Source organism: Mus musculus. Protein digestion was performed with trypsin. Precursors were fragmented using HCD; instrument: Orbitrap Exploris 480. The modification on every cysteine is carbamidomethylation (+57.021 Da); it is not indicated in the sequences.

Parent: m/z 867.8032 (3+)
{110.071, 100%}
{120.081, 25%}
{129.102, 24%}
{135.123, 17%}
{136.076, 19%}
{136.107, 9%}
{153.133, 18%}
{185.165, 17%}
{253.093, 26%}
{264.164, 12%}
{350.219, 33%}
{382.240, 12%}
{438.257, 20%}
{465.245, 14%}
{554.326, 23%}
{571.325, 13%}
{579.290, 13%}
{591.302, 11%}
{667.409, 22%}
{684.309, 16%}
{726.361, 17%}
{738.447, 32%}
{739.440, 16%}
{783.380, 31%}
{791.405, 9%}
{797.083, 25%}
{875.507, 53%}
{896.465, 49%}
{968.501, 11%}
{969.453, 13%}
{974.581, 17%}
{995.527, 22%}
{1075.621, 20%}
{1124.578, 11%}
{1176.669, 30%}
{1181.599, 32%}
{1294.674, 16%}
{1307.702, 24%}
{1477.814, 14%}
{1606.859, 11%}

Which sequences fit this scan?
VIHDNFGIVEGLMTTVHAITATQK(+6)
Reliability: 90%

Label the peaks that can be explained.
110.071 immonium H; 875.507 y8; 896.465 b8; 350.219 b3; 738.447 y7; 1181.599 b11; 783.380 b7; 1176.669 y11; 253.093 int. HD; 797.083 y22(3+); 120.081 immonium F; 1307.702 y12; 554.326 y5; 995.527 b9; 667.409 y6; 438.257 y8(2+); 1075.621 y10; 153.133 y1; 974.581 y9; 726.361 b6; 185.165 a2; 135.123 y1-18; 1294.674 b12; 465.245 b4; 1477.814 y14; 579.290 b5; 382.240 y3; 264.164 y2-17; 1124.578 b10; 591.302 b11(2+); 1606.859 y15; 136.107 y1-17